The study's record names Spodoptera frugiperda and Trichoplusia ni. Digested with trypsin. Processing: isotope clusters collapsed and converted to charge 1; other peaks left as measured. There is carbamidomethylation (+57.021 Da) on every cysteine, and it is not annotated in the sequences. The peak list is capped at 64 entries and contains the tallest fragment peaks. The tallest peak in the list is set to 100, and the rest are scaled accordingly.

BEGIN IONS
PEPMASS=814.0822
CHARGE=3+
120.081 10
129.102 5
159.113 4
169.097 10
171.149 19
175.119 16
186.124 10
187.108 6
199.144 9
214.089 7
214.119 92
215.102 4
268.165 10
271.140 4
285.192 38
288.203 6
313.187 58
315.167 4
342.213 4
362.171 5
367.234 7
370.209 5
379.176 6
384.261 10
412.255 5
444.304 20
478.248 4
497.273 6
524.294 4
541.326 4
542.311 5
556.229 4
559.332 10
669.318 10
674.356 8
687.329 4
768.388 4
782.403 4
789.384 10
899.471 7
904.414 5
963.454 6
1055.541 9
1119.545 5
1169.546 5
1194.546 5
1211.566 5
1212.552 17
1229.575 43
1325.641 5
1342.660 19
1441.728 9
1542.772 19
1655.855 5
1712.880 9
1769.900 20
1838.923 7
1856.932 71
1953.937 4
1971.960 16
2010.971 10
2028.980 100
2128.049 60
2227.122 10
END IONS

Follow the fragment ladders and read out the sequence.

The precursor, m/z 814.0822 with charge state 3+, has neutral mass 2439.225 Da.

The y series goes from the C-terminus, and its starting value is water plus a proton (19.018):
y1 175.119: +156.101 = R
y2 288.203: +113.084 = L/I
y3 444.304: +156.101 = R
y4 559.332: +115.028 = D
y5 674.356: +115.024 = D
y6 789.384: +115.028 = D
y7 904.414: +115.030 = D
y ion 1229.575: +325.161 = an unread stretch
y ion 1342.660: +113.085 = L/I
y ion 1441.728: +99.068 = V
y ion 1542.772: +101.044 = T
y ion 1655.855: +113.083 = L/I
y ion 1712.880: +57.025 = G
y ion 1769.900: +57.020 = G
y ion 1856.932: +87.032 = S
y ion 1971.960: +115.028 = D
y ion 2028.980: +57.020 = G
y ion 2128.049: +99.069 = V
y ion 2227.122: +99.073 = V
Step from the last y ion to MH+: 213.11 = a gap consistent with G + R, or N + V

b series, N-terminal end first, starting from the mass of a proton (1.007):
b ion 214.119: +213.112 = a gap consistent with G + R, or N + V
b ion 313.187: +99.068 = V
b ion 412.255: +99.068 = V

Together the steps give {213.112}VVGDSGGLTVL{325.161}DDDDRLR, with each open stretch written as its mass. Mass does not tell L from I, so L stands for either.

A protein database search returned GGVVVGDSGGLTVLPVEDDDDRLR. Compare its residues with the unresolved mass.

Gap 213.112 -> GGV (213.111)
Gap 325.161 -> PVE (325.164)
Peptide mass: 2439.224 Da (calculated).

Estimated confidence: 0.99
Peak assignments: 2028.980: y19, 214.119: b3, 1856.932: y17, 2128.049: y20, 313.187: b4, 1229.575: y10, 285.192: a4, 1769.900: y16, 444.304: y3, 1342.660: y11, 1542.772: y13, 171.149: internal VV-CO, 1212.552: y10-NH3, 1971.960: y18, 175.119: y1, 2010.971: y19-H2O, 186.124: a3, 559.332: y4, 384.261: a5, 789.384: y6, 2227.122: y21, 199.144: internal VV, 1441.728: y12, 1712.880: y15, 674.356: y5, 1838.923: y17-H2O, 288.203: y2, 1325.641: y11-NH3, 412.255: b5, 1211.566: y10-H2O, 904.414: y7, 1655.855: y14, 315.167: internal SGGL, 1953.937: y18-H2O